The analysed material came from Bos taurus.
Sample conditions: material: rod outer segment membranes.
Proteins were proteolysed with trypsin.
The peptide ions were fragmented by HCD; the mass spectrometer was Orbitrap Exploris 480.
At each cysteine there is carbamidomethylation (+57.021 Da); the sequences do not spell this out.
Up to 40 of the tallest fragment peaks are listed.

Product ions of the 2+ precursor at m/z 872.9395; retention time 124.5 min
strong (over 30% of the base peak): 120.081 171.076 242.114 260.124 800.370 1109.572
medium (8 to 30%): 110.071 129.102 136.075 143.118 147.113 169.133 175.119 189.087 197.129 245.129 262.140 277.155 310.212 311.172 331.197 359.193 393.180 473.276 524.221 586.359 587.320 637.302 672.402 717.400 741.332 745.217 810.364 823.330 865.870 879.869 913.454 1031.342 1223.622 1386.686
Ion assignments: y1 +K at 147.11, y2 +N(deam) at 262.14, y3 +M at 393.18, y4 +M at 524.22, y5 +I at 637.30, y6 +Y at 800.37, y7 +I at 913.45, y9 +PV at 1109.57, y10 +N at 1223.62, y11 +Y at 1386.69, b2 +TS at 189.09, b3 +A at 260.12, b4 +V at 359.19, y1-18 at 129.10, b2-18 at 171.08, b3-18 at 242.11, a4 at 331.20, int PV-28 at 169.13, int PV at 197.13, int IY at 277.16, int PVI at 310.21, int NPV at 311.17, int PVIY at 473.28, int PVIYI at 586.36, int PVIYIM at 717.40, imm(Y) at 136.08
Interpretation: TSAVYNPVIYIMMN(deam)K
Confidence: 99%
Other contenders: none close
PTMs: deamidation on N14
Molecular formula: C79H125N17O23S2
Calculated mass: 1743.8576 Da
Explained intensity: 75%
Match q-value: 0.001
Residues whose order the peaks leave open: T1-S2, P7-V8